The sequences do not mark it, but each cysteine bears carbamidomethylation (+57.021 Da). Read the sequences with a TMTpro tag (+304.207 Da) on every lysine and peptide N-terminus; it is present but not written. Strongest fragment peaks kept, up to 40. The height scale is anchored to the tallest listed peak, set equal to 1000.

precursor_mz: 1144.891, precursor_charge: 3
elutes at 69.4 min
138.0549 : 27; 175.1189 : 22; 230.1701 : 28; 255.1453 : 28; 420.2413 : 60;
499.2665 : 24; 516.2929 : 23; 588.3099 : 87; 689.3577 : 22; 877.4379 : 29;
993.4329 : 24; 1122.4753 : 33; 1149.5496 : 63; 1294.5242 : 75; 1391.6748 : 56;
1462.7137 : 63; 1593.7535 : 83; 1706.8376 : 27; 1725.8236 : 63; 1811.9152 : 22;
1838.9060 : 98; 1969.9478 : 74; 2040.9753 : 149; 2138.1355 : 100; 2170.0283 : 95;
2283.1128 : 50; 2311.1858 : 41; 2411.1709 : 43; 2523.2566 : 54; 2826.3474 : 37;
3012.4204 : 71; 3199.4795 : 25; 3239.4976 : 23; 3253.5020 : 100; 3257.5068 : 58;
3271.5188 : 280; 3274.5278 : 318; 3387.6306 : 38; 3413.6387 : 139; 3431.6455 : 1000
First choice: DGEEEEEGDKIMAELQGSSTTPQTSR
Estimated probability: 99%
Molecular formula: C128[13C]14H232N34[15N]4O57S | Matched intensity: 19% | Bonds covered: 13 of 25 | From protein: Enhancer trap locus 4 (Etl4, A0A8I6A455) | Position in protein: 1124-1149 | Protein's organism: Rattus norvegicus | Neutral mass: 3431.651 Da
Peak identities: 588.3099 (y5), 1593.7535 (y15), 1294.5242 (b9), 1462.7137 (y14), 1149.5496 (y11), 420.2413 (b1), 1391.6748 (y13), 2311.1858 (y19), 1122.4753 (b7), 877.4379 (y8), 1706.8376 (y16), 993.4329 (b6), 689.3577 (y6), 175.1189 (y1)

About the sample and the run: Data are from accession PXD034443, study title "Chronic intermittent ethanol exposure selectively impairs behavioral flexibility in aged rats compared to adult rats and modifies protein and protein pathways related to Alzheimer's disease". The sample comes from Rattus norvegicus. Sample details: material: hippocampus; time: aged (70 weeks old at start); tmt mix: ethanol gavage and water gavage rats; fraction: 6. Proteins were digested with trypsin. The instrument was Q Exactive HF.